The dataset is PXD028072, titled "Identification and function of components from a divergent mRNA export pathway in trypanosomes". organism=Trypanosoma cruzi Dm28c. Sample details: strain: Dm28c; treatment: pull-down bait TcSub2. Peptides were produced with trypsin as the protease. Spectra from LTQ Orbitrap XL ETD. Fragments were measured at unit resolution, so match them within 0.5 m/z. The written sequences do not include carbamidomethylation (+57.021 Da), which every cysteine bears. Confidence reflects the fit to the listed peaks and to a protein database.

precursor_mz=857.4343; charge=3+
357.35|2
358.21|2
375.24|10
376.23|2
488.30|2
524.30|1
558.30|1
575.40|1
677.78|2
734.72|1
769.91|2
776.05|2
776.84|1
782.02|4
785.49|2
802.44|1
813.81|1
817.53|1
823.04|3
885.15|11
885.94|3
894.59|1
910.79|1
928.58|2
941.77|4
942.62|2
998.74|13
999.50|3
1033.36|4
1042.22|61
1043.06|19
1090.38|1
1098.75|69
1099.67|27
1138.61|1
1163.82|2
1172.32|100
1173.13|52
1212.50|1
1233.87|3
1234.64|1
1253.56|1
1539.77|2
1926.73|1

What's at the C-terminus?
Residue: lysine (K).

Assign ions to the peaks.
677.78 -> y11²⁺ | 769.91 -> y13²⁺ | 885.15 -> y15²⁺ | 941.77 -> y16²⁺ | 998.74 -> y17²⁺ | 1042.22 -> y18²⁺ | 1098.75 -> y19²⁺ | 1172.32 -> y20²⁺ | 375.24 -> b3 | 488.30 -> b4 | 376.23 -> b3 iso1

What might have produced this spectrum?
NLFISNLTEAITDEDIKEEFTK - 99%

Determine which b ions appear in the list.
b3 and b4.

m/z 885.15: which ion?
m/z 885.15 = y15²⁺; the last 15 residues (TEAITDEDIKEEFTK), charge 2+.

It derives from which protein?
Polypyrimidine binding protein (PTB, Q6R607), residues 388 to 409 (other genes whose proteins hold it: 3).

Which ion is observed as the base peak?
The annotation at m/z 1172.32 is y20²⁺, which stands for the last 20 residues (FISNLTEAITDEDIKEEFTK), charge 2+.